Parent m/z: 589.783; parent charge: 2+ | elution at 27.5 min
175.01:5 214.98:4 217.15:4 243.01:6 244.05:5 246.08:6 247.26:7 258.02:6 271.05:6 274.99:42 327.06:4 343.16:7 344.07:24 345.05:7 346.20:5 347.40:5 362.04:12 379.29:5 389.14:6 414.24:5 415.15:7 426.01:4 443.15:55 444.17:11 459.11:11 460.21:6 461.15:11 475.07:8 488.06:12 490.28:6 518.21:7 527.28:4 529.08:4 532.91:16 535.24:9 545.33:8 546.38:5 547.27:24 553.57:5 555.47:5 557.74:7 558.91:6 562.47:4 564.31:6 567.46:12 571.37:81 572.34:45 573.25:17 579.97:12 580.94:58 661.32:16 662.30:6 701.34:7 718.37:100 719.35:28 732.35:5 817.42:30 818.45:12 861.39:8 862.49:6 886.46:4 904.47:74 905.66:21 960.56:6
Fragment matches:
- 175.01: y1
- 258.02: b2-NH3
- 271.05: y2-NH3
- 274.99: b2
- 344.07: b3-H2O
- 362.04: b3
- 389.14: y3
- 443.15: b4-H2O
- 461.15: b4
- 490.28: y4
- 518.21: b5
- 532.91: y10++
- 547.27: y5
- 580.94: precursor-H2O++
- 661.32: y6
- 662.30: y6 iso1
- 701.34: y7-NH3
- 718.37: y7
- 719.35: y7 iso1
- 817.42: y8
- 818.45: y8 iso1
- 886.46: y9-H2O
- 904.47: y9
- 905.66: y9 iso1
Putative IDs:
#1 NC(cam)SVGNGTTIR (99%)
PTMs: carbamidomethylation on C2; Theoretical neutral mass: 1177.5510 Da; Share of listed intensity explained: 60%; Source protein: Bifunctional protein GlmU (glmU, A0A7V9ZA05); Protein's organism: Thermaerobacillus caldiproteolyticus; Neutral mass: 1177.551 Da

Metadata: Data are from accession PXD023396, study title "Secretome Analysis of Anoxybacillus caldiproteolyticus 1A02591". The sample under study is from Thermaerobacillus caldiproteolyticus. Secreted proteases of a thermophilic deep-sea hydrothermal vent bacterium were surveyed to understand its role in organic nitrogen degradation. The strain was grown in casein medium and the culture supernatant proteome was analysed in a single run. Peptides were generated by digestion with trypsin. Fragmentation was carried out by CID, with LTQ Orbitrap Elite as the instrument. Fragment tolerance: 0.5 m/z.